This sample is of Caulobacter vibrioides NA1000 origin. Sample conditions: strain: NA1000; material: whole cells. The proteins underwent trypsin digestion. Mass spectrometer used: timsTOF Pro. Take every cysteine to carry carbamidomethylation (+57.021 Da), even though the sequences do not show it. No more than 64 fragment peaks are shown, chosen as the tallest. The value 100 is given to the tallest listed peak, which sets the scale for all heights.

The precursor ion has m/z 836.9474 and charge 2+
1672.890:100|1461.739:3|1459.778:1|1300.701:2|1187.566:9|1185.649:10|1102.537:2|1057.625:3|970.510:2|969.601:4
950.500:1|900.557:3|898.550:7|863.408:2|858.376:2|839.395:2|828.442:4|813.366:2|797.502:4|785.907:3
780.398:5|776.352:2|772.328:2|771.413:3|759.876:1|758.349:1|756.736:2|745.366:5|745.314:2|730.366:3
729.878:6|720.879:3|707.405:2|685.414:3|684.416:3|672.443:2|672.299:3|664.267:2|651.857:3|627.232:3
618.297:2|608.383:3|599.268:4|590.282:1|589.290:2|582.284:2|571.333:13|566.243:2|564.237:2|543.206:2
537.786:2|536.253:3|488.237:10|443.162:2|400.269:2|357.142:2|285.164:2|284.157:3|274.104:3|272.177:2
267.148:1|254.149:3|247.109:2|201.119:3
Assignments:
274.104	internal SAD
284.157	b3-H2O
400.269	y3
488.237	b5
571.333	y5
599.268	b6-H2O
684.416	y6
720.879	y14-H2O++
729.878	y14++
771.413	y15-H2O++
780.398	y15++
797.502	y7
828.442	parent-NH3++
858.376	b9-H2O
898.550	y8
969.601	y9
1185.649	y11
1300.701	y12
1672.890	parent
Best hit: ITSADQ[+0.9840]SATLIGNKPR
Confidence in the match: 0.98
Also possible: none in contention
PTMs: deamidation on Q6; Elemental formula: C70H121N21O26; Share of listed intensity explained: 63%; Protein match: TonB-dependent receptor (CCNA_03248, A0A0H3CB68); Protein positions: 717-732; Precursor neutral mass: 1671.880 Da; Residues whose order the peaks leave open: S3-A4, Q6-S7, G12-N13, K14-R16